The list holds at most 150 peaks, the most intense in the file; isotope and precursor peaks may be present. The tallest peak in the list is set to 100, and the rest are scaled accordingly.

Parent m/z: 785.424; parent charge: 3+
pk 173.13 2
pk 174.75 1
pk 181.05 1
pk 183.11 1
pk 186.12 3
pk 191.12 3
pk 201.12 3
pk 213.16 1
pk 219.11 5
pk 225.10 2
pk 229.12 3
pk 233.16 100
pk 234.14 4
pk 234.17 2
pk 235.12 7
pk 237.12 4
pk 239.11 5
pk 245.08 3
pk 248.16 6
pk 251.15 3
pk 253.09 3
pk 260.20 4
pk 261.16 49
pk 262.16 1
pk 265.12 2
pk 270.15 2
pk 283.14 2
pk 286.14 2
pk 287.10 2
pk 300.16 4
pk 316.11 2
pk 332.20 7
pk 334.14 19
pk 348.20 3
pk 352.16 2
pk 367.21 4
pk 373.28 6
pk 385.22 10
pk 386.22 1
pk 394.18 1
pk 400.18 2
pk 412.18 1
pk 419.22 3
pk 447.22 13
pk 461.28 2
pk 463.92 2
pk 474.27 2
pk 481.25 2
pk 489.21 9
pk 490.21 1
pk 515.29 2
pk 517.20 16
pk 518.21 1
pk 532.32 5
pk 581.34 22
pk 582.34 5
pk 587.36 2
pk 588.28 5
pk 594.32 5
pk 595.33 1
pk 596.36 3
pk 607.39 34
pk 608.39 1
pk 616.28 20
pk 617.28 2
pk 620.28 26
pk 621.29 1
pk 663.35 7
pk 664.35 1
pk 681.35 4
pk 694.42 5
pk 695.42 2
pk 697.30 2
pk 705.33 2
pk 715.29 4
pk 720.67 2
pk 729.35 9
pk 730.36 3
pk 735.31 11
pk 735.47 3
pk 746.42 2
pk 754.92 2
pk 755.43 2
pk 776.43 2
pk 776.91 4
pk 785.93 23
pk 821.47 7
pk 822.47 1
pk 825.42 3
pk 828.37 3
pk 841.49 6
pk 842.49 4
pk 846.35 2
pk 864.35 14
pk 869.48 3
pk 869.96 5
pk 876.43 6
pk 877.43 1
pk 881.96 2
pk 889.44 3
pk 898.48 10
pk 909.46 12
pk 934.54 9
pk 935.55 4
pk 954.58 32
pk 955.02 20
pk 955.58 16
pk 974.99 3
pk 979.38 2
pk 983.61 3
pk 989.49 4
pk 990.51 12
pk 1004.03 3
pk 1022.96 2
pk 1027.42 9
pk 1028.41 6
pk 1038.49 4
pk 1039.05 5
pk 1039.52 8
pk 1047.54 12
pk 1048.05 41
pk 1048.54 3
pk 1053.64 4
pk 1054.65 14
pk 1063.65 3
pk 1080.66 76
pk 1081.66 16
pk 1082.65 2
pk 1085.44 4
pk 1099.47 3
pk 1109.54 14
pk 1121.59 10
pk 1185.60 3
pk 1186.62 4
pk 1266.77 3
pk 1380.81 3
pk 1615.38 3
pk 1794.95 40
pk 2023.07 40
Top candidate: LFADLGNDENGKPTFKPHLIK - 0.99
Mods: none | Elemental formula: C108H168N28O31 | Intensity explained: 50% | Source protein: DNA ligase (SMACR_00082, A0A8S8ZKB7) | Protein's organism: Sordaria macrospora | Observed mass: 2353.250 Da | Order not fixed by the main ion series: L1-F2, N7-D8, E9-K12, T14-F15, P17-H18, I20-K21
Fragment assignments: 186.12 internal GK; 191.12 internal FA-CO; 201.12 internal DL-CO; 219.11 internal FA; 229.12 internal DL; 233.16 a2; 234.17 a2 iso1; 235.12 internal PH; 245.08 internal DE; 251.15 internal HL; 260.20 y2; 261.16 b2; 262.16 b2 iso1; 287.10 internal GND; 300.16 internal ADL; 332.20 b3; 334.14 internal FAD; 348.20 internal PHL; 373.28 y3; 447.22 b4; 474.27 internal KPTF; 532.32 y9-NH3++; 596.36 y10-NH3++; 607.39 y5; 608.39 y5 iso1; 735.47 y6; 746.42 y13-NH3++; 754.92 y13++; 828.37 b8-H2O; 869.48 y15++; 983.61 y8; 1039.05 b19-H2O++; 1039.52 b19-NH3++; 1047.54 y19++; 1048.05 b19++; 1063.65 y9-NH3; 1080.66 y9; 1081.66 y9 iso1; 1794.95 y16; 2023.07 y18

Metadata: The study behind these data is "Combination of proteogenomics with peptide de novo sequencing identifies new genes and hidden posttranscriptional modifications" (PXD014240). This sample is of Sordaria macrospora origin. Conditions of this sample: strain: R19027 (wild type); genotype: wild type; genome: PRJNA391581; material: mycelium; time: 7 days; medium: BMM liquid medium; method: trypsin digestion, pH 8. Protease: trypsin.